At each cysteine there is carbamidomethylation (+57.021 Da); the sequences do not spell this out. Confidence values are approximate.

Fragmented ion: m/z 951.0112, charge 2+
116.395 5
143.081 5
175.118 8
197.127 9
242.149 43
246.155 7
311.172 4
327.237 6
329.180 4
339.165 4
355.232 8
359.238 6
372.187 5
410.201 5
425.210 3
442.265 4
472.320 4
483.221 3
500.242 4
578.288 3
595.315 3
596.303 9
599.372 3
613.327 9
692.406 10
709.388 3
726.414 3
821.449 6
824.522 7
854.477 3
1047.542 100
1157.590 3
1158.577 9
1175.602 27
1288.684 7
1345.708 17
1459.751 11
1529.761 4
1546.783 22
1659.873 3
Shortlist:
1) AAVISNGLQPEEGYLLAR - 99%
Modifications: none
Formula: C84H137N23O27
Calculated mass: 1900.0054 Da
Matched intensity: 86%
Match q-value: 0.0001
Source protein: SOUL heme-binding protein (AXG93_411s1090, A0A176VGZ4)
Location: 362-379
Protein's organism: Marchantia polymorpha
Residues the ladder does not order: P10-E11, G13-Y14
Interpreted peaks: 175.118 [y1], 246.155 [y2], 359.238 [y3], 472.320 [y4], 692.406 [y6], 821.449 [y7], 1047.542 [y9], 1175.602 [y10], 1288.684 [y11], 1345.708 [y12], 1459.751 [y13], 1546.783 [y14], 1659.873 [y15], 143.081 [b2], 242.149 [b3], 355.232 [b4], 442.265 [b5], 613.327 [b7], 726.414 [b8], 854.477 [b9], 1157.590 [y10-H2O], 1158.577 [y10-NH3], 1529.761 [y14-NH3], 595.315 [b7-H2O], 596.303 [b7-NH3], 709.388 [b8-NH3], 327.237 [a4], 372.187 [ISNG internal]

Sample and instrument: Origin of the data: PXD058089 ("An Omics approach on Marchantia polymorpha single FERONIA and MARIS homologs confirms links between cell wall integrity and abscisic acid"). The sample was sourced from Marchantia polymorpha. Proteins were subjected to digestion with trypsin. MS instrument: Q Exactive Plus | fragmentation: HCD.